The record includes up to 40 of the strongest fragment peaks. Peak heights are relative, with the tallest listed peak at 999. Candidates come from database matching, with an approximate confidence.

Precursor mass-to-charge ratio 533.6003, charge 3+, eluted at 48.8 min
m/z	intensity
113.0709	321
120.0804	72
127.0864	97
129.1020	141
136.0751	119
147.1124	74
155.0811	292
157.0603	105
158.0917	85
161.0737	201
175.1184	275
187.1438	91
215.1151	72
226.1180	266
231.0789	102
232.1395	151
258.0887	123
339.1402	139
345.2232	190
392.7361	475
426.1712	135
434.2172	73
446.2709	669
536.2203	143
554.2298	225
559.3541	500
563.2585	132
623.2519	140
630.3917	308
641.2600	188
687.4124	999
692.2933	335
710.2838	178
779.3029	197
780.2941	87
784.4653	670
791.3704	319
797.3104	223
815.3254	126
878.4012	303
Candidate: [Carbamidomethyl]-GSHSQSSSPGALTLGR 0.65; else GSH[Carbamidomethyl]SQSSSPGALTLGR 0.05; else other 0.30
Precursor neutral mass: 1597.779 Da
Matched peaks under the best match: 175.1184 = y1 | 232.1395 = y2 | 345.2232 = y3 | 446.2709 = y4 | 559.3541 = y5 | 630.3917 = y6 | 687.4124 = y7 | 784.4653 = y8 | 392.7361 = y8++ | 339.1402 = b3 | 426.1712 = b4 | 554.2298 = b5 | 641.2600 = b6 | 815.3254 = b8 | 158.0917 = y1-NH3 | 215.1151 = y2-NH3 | 536.2203 = b5-H2O | 623.2519 = b6-H2O | 710.2838 = b7-H2O | 797.3104 = b8-H2O | 127.0864 = internal-PG-CO | 155.0811 = internal-PG | 226.1180 = internal-PGA

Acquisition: The material is from Mus musculus. The sample: genotype: wild type. The proteins were cleaved with trypsin. The instrument was Q Exactive Plus, and the fragmentation method was HCD.